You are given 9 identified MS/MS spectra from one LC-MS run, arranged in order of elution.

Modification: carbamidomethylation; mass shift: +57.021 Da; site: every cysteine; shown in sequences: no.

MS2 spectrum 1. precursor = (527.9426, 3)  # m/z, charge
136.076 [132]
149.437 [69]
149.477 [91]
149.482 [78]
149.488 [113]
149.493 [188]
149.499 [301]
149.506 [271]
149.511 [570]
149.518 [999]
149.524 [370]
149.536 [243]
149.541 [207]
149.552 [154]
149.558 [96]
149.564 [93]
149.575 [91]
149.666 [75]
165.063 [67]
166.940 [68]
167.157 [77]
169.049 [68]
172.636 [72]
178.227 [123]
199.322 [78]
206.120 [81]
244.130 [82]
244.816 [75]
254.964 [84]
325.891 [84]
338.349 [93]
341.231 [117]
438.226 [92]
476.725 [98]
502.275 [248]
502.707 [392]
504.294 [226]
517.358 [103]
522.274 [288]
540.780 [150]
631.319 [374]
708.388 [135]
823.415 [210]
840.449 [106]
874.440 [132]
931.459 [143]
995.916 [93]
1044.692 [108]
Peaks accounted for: y4 (502.275), y5 +E (631.319), y7 +DK (874.440), y8 +G (931.459), b3 +RAI (341.231), b4 +Y (504.294), b6 +FG (708.388), b7 +D (823.415), b9^2+ +KE (540.780), parent-NH3^3+ (522.274), imm Y (136.076)
Putative peptide: RAIYFGDKENVNR (prob. 0.99)
Modified residues: none; Molecular formula: C69H108N22O21; Bond coverage: 7 of 12; Protein match: Eukaryotic translation initiation factor 3 subunit A (PBANKA_1428700, A0A509AUK4); Position in protein: 536-548; Taxon: Plasmodium berghei

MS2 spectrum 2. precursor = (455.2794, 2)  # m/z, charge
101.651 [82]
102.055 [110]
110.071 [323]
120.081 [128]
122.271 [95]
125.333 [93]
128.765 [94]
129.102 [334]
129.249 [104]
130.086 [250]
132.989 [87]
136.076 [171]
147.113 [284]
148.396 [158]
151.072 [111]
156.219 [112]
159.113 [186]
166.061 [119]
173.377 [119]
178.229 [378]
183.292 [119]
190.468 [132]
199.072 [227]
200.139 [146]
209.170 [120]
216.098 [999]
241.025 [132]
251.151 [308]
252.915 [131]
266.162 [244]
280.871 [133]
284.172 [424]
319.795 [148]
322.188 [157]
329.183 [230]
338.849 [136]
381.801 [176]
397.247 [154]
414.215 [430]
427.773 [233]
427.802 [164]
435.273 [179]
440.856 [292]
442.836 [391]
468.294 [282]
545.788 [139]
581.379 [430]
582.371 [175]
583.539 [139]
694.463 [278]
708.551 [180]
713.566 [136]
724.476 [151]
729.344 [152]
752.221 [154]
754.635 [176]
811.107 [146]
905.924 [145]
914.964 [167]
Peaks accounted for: y1 +K (147.113), y2 +H (284.172), y4 +AI (468.294), y5 +I (581.379), y6 +I (694.463), b2 +TN (216.098), b3 +I (329.183), y1-H2O (129.102), y1-NH3 (130.086), y2-H2O (266.162), b2-NH3 (199.072), AIH internal (322.188), IAIH internal (435.273), imm H (110.071)
Putative peptide: TNIIAIHK (prob. 0.99)
Modified residues: none; Molecular formula: C41H72N12O11; Bond coverage: 5 of 7; Protein match: Uncharacterized protein (PBANKA_1419000, A0A509ARB9); Position in protein: 1226-1233; Taxon: Plasmodium berghei

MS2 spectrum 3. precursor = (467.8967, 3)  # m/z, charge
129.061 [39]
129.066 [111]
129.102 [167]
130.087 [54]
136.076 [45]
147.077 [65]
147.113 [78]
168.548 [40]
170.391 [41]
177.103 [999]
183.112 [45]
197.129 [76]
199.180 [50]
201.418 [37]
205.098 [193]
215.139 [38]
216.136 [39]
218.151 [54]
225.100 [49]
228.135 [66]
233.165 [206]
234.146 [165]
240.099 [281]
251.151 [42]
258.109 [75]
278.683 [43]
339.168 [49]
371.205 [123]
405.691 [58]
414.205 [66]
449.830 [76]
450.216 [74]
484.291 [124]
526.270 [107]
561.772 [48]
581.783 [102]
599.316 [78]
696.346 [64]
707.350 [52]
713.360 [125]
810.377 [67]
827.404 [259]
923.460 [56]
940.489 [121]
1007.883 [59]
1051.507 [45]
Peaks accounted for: y1 +K (147.113), y2 +S (234.146), y3 +H (371.205), y4 +L (484.291), y5 +D (599.316), y6 +N (713.360), y7 +N (827.404), y7^2+ (414.205), y8 +L (940.489), b2 +GF (205.098), y1-H2O (129.102), y1-NH3 (130.087), y2-H2O (216.136), y7-NH3 (810.377), y7-NH3^2+ (405.691), y8-NH3 (923.460), a2 (177.103), HS internal (225.100), LN internal (228.135), EQ-H2O internal (240.099), LH internal (251.151), EQ internal (258.109)
Putative peptide: GFEQLNNDLHSK (prob. 0.99)
Modified residues: none; Molecular formula: C60H92N18O21; Bond coverage: 9 of 11; Protein match: Kinesin-5, putative (PBANKA_0807700, A0A509ANE4); Position in protein: 678-689; Taxon: Plasmodium berghei

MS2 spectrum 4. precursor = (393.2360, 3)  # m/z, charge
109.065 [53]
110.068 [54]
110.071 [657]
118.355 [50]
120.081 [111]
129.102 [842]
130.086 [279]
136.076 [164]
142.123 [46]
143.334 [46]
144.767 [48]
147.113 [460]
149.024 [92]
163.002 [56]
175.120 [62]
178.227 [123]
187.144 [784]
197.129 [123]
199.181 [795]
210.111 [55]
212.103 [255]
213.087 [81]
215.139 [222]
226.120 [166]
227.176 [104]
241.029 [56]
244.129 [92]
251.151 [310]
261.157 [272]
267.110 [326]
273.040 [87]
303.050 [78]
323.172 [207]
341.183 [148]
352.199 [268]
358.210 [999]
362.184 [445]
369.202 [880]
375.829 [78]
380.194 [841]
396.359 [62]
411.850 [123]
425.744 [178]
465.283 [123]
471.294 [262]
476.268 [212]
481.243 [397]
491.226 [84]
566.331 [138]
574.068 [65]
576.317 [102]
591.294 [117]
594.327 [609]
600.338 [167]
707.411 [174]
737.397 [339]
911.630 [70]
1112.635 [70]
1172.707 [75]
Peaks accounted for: y1 +K (147.113), y2 +N (261.157), y3 +P (358.210), y4 +I (471.294), y5 +E (600.338), y6 +H (737.397), y6^2+ (369.202), y7^2+ +L (425.744), y8^2+ +T (476.268), b2 +LL (227.176), b6 (707.411), y1-H2O (129.102), y1-NH3 (130.086), y2-NH3 (244.129), y3-NH3 (341.183), a2 (199.181), LT-CO internal (187.144), LT-H2O internal (197.129), PN internal (212.103), LT internal (215.139), LH internal (251.151), HE internal (267.110), TLH internal (352.199), LHE-H2O internal (362.184), LHE internal (380.194), LTLH internal (465.283), TLHE internal (481.243), imm H (110.071)
Putative peptide: LLTLHEIPNK (prob. 0.99)
Modified residues: none; Molecular formula: C54H92N14O15; Bond coverage: 8 of 9; Protein match: DNA repair protein RAD5, putative (PBANKA_1356400, A0A509ASZ4); Position in protein: 1267-1276; Taxon: Plasmodium berghei

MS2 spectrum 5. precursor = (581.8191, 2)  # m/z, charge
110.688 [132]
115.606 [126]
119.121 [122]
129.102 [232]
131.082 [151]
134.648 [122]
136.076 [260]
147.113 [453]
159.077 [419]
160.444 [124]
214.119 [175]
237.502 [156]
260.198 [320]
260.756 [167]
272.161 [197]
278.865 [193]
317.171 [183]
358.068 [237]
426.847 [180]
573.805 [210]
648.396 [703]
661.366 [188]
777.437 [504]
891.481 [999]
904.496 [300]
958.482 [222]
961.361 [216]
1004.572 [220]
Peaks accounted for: y1 +K (147.113), y2 +L (260.198), y6 (648.396), y7 +E (777.437), y8 +N (891.481), y9 +L (1004.572), b2 +TG (159.077), b3 +L (272.161), y1-H2O (129.102), a2 (131.082)
Putative peptide: TGLNESTSILK (prob. 0.99)
Modified residues: none; Molecular formula: C49H87N13O19; Bond coverage: 6 of 10; Protein match: Uncharacterized protein (PBANKA_0307100, A0A509AH36); Position in protein: 190-200; Taxon: Plasmodium berghei

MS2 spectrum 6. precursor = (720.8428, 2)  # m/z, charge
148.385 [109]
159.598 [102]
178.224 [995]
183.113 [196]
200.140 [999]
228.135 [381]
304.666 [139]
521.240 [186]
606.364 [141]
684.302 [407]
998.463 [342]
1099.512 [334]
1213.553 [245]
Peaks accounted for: y4 (521.240), y5 +Y (684.302), y8 +SNI (998.463), y9 +T (1099.512), y10 +N (1213.553), b2 +NL (228.135), a2 (200.140)
Putative peptide: NLNTSNIYNEMK (prob. 0.90)
Modified residues: none; Molecular formula: C60H97N17O22S; Bond coverage: 5 of 11; Protein match: Erythrocyte membrane protein (PBANKA_0804100, A0A509AJ26); Position in protein: 512-523; Taxon: Plasmodium berghei

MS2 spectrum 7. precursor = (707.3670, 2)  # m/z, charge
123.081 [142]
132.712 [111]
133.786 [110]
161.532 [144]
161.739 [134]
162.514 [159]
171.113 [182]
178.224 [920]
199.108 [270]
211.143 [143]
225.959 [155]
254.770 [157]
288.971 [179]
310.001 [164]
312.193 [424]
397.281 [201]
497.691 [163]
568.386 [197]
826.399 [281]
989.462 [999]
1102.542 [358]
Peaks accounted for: y7 (826.399), y8 +Y (989.462), y9 +I (1102.542), b2 +TP (199.108), b3 +L (312.193), a2 (171.113), PL internal (211.143)
Putative peptide: TPLIYYNSSVEK (prob. 0.90)
Modified residues: none; Molecular formula: C65H100N14O21; Bond coverage: 4 of 11; Protein match: Sad1/UNC domain-containing protein, putative (PBANKA_1303200, A0A509ARC5); Position in protein: 1543-1554; Taxon: Plasmodium berghei

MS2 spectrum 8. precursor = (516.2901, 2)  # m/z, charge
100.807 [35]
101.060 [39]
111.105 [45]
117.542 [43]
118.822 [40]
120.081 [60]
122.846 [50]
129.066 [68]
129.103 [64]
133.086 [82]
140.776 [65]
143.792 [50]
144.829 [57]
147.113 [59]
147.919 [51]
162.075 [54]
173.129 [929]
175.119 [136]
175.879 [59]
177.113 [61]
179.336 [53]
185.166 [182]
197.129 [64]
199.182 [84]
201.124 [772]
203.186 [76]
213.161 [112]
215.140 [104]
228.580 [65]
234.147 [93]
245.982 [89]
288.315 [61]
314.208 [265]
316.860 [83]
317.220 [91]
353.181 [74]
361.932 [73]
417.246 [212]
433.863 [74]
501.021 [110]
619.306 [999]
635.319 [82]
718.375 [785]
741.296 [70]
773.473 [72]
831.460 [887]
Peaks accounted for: y1 +R (175.119), y3 +IE (417.246), y5 +SD (619.306), y6 +V (718.375), y7 +L (831.460), b2 +SL (201.124), b3 +L (314.208), a2 (173.129), LV-CO internal (185.166), LV internal (213.161)
Putative peptide: SLLVSDIER (prob. 0.99)
Modified residues: none; Molecular formula: C44H78N12O16; Bond coverage: 5 of 8; Protein match: Vacuolar protein sorting-associated protein 18, putative (PBANKA_1408200, A0A509AU70); Position in protein: 911-919; Taxon: Plasmodium berghei

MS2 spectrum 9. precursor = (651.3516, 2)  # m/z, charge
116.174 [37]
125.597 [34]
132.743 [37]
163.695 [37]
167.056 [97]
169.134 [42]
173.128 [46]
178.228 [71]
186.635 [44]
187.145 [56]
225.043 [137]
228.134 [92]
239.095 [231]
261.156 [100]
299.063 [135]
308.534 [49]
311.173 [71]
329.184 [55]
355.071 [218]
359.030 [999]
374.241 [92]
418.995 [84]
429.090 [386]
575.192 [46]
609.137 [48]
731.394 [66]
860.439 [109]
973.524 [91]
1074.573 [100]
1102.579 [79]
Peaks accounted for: y2 +NK (261.156), y3 +I (374.241), y6 +DEL (731.394), y7 +E (860.439), y8 +L (973.524), y9 +T (1074.573), b2 +LN (228.134), b3 +T (329.184), b3-H2O (311.173)
Putative peptide: LNTLEDELINK (prob. 0.99)
Modified residues: none; Molecular formula: C56H96N14O21; Bond coverage: 6 of 10; Protein match: ORC1/DEAH AAA+ ATPase domain-containing protein (PBANKA_1102900, A0A509AKE7); Position in protein: 368-378; Taxon: Plasmodium berghei

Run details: Biological source: Plasmodium berghei ANKA. Sample conditions: strain: ANKA. Digestion enzyme: trypsin. The instrument used was Orbitrap Fusion Lumos.